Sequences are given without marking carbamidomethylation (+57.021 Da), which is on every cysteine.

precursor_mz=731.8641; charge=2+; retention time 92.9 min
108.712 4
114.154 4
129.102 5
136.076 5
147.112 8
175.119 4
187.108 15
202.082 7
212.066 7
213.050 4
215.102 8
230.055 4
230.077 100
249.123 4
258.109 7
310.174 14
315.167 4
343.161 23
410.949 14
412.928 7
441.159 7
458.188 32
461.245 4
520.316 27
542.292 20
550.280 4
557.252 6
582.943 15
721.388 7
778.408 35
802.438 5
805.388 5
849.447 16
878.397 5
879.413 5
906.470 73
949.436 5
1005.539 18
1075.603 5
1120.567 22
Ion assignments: 147.112: y1 +K | 310.174: y2 +Y | 520.316: y4 +PL | 721.388: y7 +GGS | 778.408: y8 +G | 849.447: y9 +A | 906.470: y10 +G | 1005.539: y11 +V | 1120.567: y12 +D | 230.077: b2 +DN | 343.161: b3 +I | 458.188: b4 +D | 557.252: b5 +V | 129.102: y1-H2O | 212.066: b2-H2O | 213.050: b2-NH3 | 441.159: b4-NH3 | 202.082: a2 | 315.167: a3 | 187.108: internal-DV-CO | 215.102: internal-DV | 136.076: imm Y
Plausible peptides:
#1 DNIDVGAGGGSPLYK (confidence 0.99)
Calculated monoisotopic mass: 1461.7100 Da | Precursor error: +2.5 ppm | Intensity explained: 79% | Cleavages seen: 10 of 14 | Source protein: Uncharacterized protein (THAPSDRAFT_7881, B8C7S8) | Precursor neutral mass: 1461.714 Da | Order not shown by the fragments: D1-N2, G9-S11, P12-L13

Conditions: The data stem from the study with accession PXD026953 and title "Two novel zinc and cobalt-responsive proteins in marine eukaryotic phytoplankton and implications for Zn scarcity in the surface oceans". Conditions of this sample: organism: Thalassiosira pseudonana; strain: CCMP1335; material: whole cells; treatment: zinc added (no cobalt); time: log phase; medium: EDTA-buffered trace metal seawater medium. The digestion used trypsin. Spectra from Q Exactive.